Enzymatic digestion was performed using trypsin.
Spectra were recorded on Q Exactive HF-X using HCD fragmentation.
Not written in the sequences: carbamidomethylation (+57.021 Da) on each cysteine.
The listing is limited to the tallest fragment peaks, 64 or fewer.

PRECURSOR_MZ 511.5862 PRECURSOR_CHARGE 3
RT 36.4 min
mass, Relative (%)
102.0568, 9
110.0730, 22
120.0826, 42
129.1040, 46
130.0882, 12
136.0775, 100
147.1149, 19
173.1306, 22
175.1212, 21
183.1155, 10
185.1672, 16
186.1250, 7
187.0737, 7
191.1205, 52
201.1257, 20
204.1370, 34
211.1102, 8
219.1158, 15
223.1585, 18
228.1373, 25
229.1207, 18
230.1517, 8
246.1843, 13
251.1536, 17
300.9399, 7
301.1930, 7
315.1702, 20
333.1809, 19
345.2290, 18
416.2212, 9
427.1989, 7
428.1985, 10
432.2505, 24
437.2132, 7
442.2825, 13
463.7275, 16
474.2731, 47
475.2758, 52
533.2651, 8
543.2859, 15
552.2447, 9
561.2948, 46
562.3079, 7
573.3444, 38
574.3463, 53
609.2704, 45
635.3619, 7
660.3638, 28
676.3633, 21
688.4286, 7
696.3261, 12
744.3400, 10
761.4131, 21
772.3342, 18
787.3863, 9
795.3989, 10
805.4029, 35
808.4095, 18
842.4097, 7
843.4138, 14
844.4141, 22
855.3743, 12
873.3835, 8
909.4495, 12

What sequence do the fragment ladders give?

Taking the precursor at m/z 511.5862 with its charge of 3+, we get a neutral mass of 1531.737 Da.

The y series goes from the C-terminus, and its starting value is water plus a proton (19.018):
y1 147.1149: +128.0971 = K
y2 204.1370: +57.0221 = G
y3 333.1809: +129.0439 = E
y4 432.2505: +99.0696 = V
y5 561.2948: +129.0443 = E
y6 660.3638: +99.0690 = V
y7 761.4131: +101.0493 = T
Step from the last y ion to MH+: 771.33 = an unread stretch

The b series is read from the N-terminus and starts from a proton (1.007):
b2 251.1536: +250.1463 = a gap (could be H + L/I, in either order)
b(n) 552.2447: +301.0911 = a gap (could be D + W, in either order)
b(n) 609.2704: +57.0257 = G
b(n) 772.3342: +163.0638 = Y
b(n) 873.3835: +101.0493 = T

So far the sequence reads (250.1463 Da)(301.0911 Da)GYTVEVEGK, with masses in place of the unread parts.

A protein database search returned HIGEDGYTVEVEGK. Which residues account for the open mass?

250.1463 = HI (calculated 250.143)
301.0911 = GED (calculated 301.091)
Its calculated mass is 1531.715 Da, and the precursor gives 1531.737.

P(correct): 0.99
Fragment assignments: Imm-Y 136.0775; y1-H2O+ 129.1040; y5+ 561.2948; b6+ 609.2704; y2+ 204.1370; y6+ 660.3638; y4+ 432.2505; Imm-H 110.0730; y7+ 761.4131; y3-H2O+ 315.1702; y3+ 333.1809; y1+ 147.1149; a2+ 223.1585; b7+ 772.3342; b2+ 251.1536; b4++ 219.1158; y5-H2O+ 543.2859; y1-NH3+ 130.0882; b8-H2O+ 855.3743; a7+ 744.3400; Imm-E 102.0568; b5+ 552.2447; b8+ 873.3835; y2-H2O+ 186.1250